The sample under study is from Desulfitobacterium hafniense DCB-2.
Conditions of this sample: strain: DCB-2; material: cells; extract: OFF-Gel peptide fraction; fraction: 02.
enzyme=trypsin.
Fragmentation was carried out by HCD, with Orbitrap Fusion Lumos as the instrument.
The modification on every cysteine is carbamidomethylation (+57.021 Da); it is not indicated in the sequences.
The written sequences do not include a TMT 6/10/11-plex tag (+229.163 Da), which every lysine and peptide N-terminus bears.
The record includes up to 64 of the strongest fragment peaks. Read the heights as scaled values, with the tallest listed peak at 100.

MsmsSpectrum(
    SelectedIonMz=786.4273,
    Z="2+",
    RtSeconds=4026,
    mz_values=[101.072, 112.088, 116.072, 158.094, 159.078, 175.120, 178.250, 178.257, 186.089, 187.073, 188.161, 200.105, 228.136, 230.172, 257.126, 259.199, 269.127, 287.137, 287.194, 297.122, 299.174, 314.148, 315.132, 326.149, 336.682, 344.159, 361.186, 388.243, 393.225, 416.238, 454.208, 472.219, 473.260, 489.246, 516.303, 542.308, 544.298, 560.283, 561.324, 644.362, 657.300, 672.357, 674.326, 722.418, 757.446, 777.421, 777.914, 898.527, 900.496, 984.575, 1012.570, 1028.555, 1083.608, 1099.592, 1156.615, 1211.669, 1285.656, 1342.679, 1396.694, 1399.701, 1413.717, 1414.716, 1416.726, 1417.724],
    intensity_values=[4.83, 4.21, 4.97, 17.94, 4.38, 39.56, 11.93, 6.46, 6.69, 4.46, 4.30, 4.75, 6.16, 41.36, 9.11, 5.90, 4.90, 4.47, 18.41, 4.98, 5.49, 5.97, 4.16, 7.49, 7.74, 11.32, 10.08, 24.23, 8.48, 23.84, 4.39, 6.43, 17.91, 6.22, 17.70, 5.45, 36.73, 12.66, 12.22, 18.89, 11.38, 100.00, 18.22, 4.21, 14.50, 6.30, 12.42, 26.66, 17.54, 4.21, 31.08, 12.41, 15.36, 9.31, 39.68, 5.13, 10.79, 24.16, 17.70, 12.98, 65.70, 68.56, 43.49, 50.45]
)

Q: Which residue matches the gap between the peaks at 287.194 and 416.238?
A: A gap of 129.044 fits glutamate (E), residue mass 129.043.

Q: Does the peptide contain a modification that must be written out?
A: Modifications to report: none.

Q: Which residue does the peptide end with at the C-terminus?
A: That is arginine (R).

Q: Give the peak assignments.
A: imm. Q (101.072) | imm. R-NH3 (112.088) | y_1-NH3 (158.094) | int(EG-CO) (159.078) | y_1 (175.120) | int(NA) (186.089) | int(EG) (187.073) | int(AQ) (200.105) | int(LN) (228.136) | tag ion (230.172) | int(GAQ) (257.126) | a_1 (259.199) | y_2-NH3 (287.137) | b_1 (287.194) | int(QGE-H2O) (297.122) | int(LNA) (299.174) | int(NAQ) (314.148) | int(QGE) (315.132) | y_3-NH3 (344.159) | y_3 (361.186) | a_2 (388.243) | b_2 (416.238) | y_4-NH3 (472.219) | b_3 (473.260) | y_4 (489.246) | a_4 (516.303) | b_4 (544.298) | y_5 (560.283) | a_5 (644.362) | y_6-NH3 (657.300) | b_5 (672.357) | y_6 (674.326) | precursor-H2O++ (777.421) | precursor-NH3++ (777.914) | b_7 (898.527) | y_8 (900.496) | a_8 (984.575) | b_8 (1012.570) | y_9 (1028.555) | b_9 (1083.608) | y_10 (1099.592) | y_11 (1156.615) | b_10 (1211.669) | y_12 (1285.656)

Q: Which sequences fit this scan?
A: {"GEGAQLLNAQGER": 0.99}